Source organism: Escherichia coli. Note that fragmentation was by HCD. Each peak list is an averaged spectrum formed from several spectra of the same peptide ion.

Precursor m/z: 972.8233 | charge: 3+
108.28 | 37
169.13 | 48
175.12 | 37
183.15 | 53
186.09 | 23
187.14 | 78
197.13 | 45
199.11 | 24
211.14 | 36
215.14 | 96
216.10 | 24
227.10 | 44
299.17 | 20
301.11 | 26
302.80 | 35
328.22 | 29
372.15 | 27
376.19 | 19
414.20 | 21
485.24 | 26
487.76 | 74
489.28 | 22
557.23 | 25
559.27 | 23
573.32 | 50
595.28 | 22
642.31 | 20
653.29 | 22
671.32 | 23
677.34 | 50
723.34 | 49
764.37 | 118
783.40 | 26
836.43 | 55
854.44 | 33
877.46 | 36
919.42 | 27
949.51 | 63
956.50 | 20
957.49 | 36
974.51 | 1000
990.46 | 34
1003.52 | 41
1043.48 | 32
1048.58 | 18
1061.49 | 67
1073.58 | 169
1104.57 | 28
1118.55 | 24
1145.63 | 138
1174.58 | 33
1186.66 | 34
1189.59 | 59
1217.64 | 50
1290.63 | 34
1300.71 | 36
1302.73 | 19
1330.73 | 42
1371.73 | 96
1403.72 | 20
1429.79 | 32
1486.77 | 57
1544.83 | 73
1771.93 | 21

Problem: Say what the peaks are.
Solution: y1 175.12, y3 376.19, y4 489.28, y6 677.34, y7 764.37, y8 877.46, y9 974.51, y9++ 487.76, y10 1073.58, y11 1186.66, y12 1300.71, y14 1486.77, b2 215.14, b5 559.27, b8 919.42, b9 990.46, b10 1061.49, b11 1174.58, y9-H2O 956.50, y9-NH3 957.49, b2-H2O 197.13, b6-H2O 642.31, b10-H2O 1043.48, a2 187.14, PL-CO internal 183.15, GQ internal 186.09, PL internal 211.14, SQ internal 216.10, IGQ internal 299.17, GEN internal 301.11, AGEN internal 372.15, GENL internal 414.20

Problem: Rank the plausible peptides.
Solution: LTSQETC(cam)VAAIGQAGENLVPLSGMLNSR 0.99

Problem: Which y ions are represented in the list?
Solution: y1, y3, y4, y6, y7, y8, y9, y10, y11, y12 and y14.

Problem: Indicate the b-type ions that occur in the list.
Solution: b2, b5, b8, b9, b10 and b11.

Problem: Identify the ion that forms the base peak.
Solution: m/z 974.51 corresponds to y9, i.e. the last 9 residues (PLSGMLNSR), charge 1+.

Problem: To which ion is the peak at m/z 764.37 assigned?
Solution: Assignment for m/z 764.37: y7, i.e. the last 7 residues (SGMLNSR), charge 1+.